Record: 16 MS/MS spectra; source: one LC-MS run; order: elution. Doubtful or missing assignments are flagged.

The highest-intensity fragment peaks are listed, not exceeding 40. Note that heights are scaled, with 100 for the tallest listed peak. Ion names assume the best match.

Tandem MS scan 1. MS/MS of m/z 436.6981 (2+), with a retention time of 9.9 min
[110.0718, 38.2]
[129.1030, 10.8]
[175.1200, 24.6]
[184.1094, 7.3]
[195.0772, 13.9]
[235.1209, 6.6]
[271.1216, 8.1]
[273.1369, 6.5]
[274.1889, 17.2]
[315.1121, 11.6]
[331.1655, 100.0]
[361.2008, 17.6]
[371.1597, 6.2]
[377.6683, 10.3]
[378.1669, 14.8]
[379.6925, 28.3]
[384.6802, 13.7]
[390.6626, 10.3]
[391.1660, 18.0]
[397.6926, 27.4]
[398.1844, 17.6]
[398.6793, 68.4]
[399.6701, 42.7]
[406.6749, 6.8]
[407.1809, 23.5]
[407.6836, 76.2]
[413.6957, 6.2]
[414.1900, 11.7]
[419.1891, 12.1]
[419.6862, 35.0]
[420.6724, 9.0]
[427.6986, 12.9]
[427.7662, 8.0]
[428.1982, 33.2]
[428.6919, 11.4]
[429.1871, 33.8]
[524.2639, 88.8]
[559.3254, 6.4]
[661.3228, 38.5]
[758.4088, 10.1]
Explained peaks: no ion series assigned
Possible identities: no peptide assigned
Observed mass: 871.382 Da

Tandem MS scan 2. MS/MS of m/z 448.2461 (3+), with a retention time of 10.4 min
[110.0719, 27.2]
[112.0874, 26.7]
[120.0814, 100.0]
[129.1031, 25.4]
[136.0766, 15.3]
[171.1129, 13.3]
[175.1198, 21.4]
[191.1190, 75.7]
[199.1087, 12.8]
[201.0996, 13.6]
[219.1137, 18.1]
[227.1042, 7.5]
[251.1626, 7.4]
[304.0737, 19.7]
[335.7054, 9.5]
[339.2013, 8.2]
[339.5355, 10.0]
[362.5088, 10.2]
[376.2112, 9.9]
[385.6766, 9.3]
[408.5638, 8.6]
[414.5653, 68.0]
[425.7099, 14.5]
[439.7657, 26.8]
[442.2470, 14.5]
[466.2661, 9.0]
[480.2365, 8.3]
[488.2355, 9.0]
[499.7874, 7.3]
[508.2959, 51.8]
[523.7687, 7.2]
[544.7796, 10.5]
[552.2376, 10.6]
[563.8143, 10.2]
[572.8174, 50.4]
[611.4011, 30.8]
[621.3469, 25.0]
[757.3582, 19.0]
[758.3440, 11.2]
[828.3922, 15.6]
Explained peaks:
414.5653 y10(3+)
508.2959 y8(2+)
572.8174 y9(2+)
110.0719 H immonium
439.7657 y7(2+)
112.0874 R-NH3 immonium
621.3469 y10(2+)
175.1198 y1
136.0766 Y immonium
442.2470 parent-H2O(3+)
171.1129 a2
199.1087 b2
563.8143 y9-H2O(2+)
339.5355 y8(3+)+i
339.2013 y8(3+)
499.7874 y8-NH3(2+)
Possible identities:
1. TPEHTGYLLRR (highly likely)
Mods: none
Chemical formula: C59H95N19O17
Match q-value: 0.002
Protein match: Carbamoyl phosphate synthase large chain (carB, A0A8S0X3P5)
Observed mass: 1341.716 Da

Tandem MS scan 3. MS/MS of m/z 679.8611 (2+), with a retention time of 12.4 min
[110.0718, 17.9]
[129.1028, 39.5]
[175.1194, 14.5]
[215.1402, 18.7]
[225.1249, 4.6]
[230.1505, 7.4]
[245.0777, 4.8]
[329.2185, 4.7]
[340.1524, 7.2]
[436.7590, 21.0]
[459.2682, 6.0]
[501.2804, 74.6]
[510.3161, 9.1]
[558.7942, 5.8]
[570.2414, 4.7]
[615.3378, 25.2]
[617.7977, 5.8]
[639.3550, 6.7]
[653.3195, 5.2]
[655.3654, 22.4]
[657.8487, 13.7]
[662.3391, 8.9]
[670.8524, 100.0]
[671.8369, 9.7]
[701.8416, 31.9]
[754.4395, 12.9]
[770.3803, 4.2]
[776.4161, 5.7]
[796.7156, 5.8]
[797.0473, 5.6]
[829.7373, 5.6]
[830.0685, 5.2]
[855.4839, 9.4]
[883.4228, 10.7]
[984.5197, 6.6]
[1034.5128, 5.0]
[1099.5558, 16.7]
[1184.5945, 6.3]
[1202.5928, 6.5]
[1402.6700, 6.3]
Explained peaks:
670.8524 parent-H2O(2+)
501.2804 y9(2+)
615.3378 y11(2+)
655.3654 y6-NH3
436.7590 y8(2+)
215.1402 a2
1099.5558 y10-NH3
175.1194 y1
754.4395 y7-NH3
883.4228 b8-NH3
855.4839 y8-NH3
340.1524 b3-H2O
984.5197 y9-NH3
1184.5945 b11
459.2682 y4
558.7942 y10(2+)
245.0777 int. DE
570.2414 b5-H2O
225.1249 b2-H2O
Possible identities:
1. EIDETVGRINGR (almost certain)
Mods: none
Chemical formula: C55H95N19O21
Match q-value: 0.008
Protein match: Alpha,alpha-trehalose-phosphate synthase [UDP-forming] A (DEACI_1038, A0A8S0Y270)
Observed mass: 1357.708 Da
Looks chimeric with: TKVLKDHEPEHPAAEEEHEHVVR/4 at m/z 679.84, with b2 230.1505, b3 329.2185, y4 510.3161, y6 776.4161, y8 1034.5128, y12 1402.6700

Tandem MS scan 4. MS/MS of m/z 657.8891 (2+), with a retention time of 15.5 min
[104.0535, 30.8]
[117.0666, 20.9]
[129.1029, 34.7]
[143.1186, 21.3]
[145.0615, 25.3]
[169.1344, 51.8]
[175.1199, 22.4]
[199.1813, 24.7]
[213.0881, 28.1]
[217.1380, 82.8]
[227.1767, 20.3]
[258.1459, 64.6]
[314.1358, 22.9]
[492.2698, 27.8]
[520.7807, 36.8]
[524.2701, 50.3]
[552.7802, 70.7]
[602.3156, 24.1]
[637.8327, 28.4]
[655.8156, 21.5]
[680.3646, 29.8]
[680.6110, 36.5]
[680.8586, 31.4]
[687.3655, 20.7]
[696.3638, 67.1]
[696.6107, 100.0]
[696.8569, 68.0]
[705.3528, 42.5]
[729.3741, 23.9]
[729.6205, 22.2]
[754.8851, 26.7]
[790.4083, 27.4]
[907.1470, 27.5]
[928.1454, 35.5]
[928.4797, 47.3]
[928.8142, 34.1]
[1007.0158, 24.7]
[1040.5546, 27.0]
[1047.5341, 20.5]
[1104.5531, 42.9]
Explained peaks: no ion series assigned
Possible identities: unassigned
Observed mass: 1313.764 Da

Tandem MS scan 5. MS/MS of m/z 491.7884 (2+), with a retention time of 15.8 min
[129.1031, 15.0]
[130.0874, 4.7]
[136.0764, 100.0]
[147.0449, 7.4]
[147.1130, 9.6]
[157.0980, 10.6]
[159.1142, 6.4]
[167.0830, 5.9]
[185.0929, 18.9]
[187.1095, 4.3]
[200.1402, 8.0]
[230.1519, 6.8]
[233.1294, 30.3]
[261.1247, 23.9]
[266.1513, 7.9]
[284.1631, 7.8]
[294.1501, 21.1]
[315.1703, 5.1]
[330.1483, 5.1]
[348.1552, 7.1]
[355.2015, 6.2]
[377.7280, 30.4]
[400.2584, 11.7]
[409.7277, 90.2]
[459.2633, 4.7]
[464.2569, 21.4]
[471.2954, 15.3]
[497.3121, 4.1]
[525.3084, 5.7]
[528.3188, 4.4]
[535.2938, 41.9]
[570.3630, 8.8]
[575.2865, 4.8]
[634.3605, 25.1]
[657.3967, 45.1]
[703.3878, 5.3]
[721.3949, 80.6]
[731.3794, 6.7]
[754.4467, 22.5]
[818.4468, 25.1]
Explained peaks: no ion series assigned
Possible identities: no confident match
Observed mass: 981.562 Da
Seems to contain ions of: YPSVAGIM[Oxidation]K/2 at m/z 491.26, with y1 147.1130, b2 261.1247, y2 294.1501, b3 348.1552, y4 464.2569, y5 535.2938, b6 575.2865, y6 634.3605, y7 721.3949, y8 818.4468

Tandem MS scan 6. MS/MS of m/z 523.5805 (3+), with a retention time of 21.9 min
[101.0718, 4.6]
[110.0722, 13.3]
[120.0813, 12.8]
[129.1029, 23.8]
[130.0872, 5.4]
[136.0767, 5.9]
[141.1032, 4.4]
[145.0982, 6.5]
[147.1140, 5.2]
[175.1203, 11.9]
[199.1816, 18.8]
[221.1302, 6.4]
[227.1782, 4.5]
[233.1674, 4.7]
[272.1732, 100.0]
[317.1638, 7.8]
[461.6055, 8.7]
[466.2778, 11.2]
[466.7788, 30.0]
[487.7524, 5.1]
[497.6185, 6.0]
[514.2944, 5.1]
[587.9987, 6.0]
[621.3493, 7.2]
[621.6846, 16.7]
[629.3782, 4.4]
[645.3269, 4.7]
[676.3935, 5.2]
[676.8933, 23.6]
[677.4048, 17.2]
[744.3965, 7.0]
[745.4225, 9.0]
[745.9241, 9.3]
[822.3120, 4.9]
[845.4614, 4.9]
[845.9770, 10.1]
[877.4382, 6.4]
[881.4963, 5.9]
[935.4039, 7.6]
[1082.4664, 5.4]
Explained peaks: no ion series assigned
Possible identities: no peptide assigned
Observed mass: 1567.720 Da

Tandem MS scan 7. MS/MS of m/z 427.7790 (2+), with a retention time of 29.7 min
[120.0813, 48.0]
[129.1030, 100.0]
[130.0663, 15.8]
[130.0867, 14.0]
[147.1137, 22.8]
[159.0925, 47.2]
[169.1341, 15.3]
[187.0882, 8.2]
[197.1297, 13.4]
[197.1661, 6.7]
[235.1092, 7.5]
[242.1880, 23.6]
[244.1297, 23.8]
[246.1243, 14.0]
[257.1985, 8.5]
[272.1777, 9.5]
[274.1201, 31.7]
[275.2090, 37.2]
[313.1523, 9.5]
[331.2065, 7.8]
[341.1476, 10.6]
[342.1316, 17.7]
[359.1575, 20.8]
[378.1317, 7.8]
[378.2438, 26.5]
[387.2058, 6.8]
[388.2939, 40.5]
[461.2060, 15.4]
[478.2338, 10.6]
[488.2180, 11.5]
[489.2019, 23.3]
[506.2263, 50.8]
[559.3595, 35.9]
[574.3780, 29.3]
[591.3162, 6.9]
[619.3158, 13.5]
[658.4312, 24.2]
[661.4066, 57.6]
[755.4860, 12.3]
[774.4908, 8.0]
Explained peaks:
129.1030 y1-H2O
159.0925 W immonium
378.2438 y6(2+)
658.4312 y5
147.1137 y1
169.1341 a2
130.0867 y1-NH3
197.1297 b2
755.4860 y6
Possible identities:
1. VPLWLVK (about even)
Observed mass: 853.543 Da
Looks chimeric with: KDDFLSWLKK/3 at m/z 427.24, with b2 244.1297, y2 275.2090, b3 359.1575, y3 388.2939, b4 506.2263, y4 574.3780, b5 619.3158, y5 661.4066, y6 774.4908

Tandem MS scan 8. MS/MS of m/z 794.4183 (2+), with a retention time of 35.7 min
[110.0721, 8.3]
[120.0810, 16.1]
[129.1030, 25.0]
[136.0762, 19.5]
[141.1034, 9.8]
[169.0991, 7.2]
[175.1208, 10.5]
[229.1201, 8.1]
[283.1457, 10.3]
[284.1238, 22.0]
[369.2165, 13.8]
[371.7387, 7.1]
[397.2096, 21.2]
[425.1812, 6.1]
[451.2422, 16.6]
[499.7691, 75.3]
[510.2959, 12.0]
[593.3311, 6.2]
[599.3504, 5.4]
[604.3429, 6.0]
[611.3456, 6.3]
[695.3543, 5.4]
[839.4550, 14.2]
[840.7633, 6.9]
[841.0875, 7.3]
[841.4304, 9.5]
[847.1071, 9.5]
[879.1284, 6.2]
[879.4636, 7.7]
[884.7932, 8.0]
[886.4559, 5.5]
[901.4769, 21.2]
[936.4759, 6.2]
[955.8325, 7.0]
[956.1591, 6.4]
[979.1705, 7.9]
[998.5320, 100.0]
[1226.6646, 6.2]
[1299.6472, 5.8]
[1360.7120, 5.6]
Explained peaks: no ion series assigned
Possible identities: no confident match
Observed mass: 1586.822 Da

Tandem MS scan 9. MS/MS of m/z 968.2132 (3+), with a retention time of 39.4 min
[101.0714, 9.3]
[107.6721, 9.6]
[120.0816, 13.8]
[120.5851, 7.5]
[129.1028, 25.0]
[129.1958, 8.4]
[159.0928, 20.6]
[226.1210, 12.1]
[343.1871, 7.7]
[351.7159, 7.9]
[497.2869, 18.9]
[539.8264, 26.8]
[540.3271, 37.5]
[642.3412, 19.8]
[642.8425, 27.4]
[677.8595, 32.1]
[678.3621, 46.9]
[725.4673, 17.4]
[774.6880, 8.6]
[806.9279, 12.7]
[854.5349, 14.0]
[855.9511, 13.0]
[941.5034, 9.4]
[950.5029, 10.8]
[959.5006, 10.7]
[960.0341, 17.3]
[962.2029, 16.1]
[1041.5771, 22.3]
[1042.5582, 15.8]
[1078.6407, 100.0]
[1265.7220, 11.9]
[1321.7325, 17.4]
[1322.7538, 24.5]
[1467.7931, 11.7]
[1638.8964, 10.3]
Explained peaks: no ion series assigned
Possible identities: not identified
Observed mass: 2901.618 Da

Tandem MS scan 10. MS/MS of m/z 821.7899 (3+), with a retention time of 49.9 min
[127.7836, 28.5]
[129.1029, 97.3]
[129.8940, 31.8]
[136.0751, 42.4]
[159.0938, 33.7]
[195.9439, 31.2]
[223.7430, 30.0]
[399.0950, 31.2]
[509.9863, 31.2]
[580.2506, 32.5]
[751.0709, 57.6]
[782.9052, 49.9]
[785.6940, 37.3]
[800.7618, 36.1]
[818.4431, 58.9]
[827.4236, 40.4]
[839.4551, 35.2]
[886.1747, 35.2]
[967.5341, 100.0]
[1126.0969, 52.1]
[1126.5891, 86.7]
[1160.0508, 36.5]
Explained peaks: no ion series assigned
Possible identities: unidentified
Observed mass: 2462.348 Da

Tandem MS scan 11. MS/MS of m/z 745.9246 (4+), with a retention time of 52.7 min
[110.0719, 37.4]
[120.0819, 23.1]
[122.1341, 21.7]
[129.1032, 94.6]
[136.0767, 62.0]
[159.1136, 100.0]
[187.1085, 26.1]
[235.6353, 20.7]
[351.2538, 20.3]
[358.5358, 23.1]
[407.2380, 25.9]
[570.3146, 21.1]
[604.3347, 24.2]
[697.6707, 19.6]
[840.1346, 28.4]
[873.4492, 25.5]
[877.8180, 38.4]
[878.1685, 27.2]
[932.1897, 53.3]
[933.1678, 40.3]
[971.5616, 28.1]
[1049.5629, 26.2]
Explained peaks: no ion series assigned
Possible identities: no confident match
Observed mass: 2979.669 Da

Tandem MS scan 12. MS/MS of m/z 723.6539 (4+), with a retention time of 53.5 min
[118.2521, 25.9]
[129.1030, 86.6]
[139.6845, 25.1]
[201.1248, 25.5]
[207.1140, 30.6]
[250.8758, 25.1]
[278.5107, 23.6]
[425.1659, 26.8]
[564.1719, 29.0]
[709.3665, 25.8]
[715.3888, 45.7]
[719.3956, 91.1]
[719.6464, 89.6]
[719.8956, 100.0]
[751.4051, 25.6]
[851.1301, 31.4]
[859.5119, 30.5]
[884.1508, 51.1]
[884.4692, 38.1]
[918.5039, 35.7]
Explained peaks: no ion series assigned
Possible identities: unassigned
Observed mass: 2890.586 Da

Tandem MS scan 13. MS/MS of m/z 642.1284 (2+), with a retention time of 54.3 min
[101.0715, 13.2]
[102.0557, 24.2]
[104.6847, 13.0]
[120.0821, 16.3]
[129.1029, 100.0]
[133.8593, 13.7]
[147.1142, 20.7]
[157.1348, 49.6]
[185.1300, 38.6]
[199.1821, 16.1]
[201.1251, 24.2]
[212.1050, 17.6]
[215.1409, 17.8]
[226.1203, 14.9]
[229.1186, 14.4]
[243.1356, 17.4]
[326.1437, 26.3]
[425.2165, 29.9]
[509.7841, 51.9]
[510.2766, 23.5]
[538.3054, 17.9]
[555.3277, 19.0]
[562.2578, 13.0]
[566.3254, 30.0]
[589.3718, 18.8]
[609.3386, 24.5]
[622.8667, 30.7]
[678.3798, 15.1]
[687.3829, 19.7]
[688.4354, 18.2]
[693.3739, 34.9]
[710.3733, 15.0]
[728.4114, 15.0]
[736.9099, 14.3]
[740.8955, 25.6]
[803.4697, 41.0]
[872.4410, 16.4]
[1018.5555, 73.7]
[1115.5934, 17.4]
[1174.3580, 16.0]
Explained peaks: no ion series assigned
Possible identities: no confident match
Observed mass: 1282.242 Da

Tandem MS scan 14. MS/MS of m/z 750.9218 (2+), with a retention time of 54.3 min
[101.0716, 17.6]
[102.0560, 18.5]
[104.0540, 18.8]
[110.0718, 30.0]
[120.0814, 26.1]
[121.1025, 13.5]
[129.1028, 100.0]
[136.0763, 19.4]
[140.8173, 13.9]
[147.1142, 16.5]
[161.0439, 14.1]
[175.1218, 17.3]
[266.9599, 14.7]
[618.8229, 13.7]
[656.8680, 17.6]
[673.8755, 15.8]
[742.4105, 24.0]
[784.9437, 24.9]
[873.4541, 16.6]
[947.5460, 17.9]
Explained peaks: no ion series assigned
Possible identities: unassigned
Observed mass: 1499.829 Da

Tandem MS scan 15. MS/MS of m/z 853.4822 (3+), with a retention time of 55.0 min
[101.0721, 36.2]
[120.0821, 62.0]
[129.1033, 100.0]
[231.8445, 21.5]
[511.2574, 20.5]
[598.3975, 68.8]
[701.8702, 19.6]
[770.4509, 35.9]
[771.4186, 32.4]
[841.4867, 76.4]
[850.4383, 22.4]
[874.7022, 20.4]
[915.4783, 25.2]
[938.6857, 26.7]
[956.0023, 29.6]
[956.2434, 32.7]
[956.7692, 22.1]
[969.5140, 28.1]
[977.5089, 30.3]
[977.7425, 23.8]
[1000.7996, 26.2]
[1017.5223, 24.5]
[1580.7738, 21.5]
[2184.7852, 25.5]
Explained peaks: no ion series assigned
Possible identities: unassigned
Observed mass: 2557.425 Da

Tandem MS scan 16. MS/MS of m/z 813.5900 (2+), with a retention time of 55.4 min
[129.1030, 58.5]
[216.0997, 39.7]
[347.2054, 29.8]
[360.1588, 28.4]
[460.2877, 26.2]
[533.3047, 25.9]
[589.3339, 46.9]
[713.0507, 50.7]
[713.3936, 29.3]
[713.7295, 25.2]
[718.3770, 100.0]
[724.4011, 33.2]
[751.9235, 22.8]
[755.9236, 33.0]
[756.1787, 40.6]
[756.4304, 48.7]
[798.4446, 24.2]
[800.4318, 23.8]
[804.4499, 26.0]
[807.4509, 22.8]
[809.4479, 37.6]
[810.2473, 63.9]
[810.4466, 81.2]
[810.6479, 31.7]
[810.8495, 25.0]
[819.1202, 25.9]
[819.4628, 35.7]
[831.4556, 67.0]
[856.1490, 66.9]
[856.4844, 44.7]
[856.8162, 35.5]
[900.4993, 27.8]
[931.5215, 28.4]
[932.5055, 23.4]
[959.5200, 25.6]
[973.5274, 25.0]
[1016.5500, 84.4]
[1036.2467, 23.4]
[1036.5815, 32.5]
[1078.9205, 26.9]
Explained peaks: no ion series assigned
Possible identities: unknown
Observed mass: 1625.165 Da

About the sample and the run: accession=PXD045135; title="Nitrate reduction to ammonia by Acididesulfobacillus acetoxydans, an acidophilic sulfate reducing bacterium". Sampled organism(s): Acididesulfobacillus acetoxydans. Peptides were generated by digestion with trypsin. The measurements used Orbitrap Exploris 480 as the mass spectrometer and HCD for fragmentation.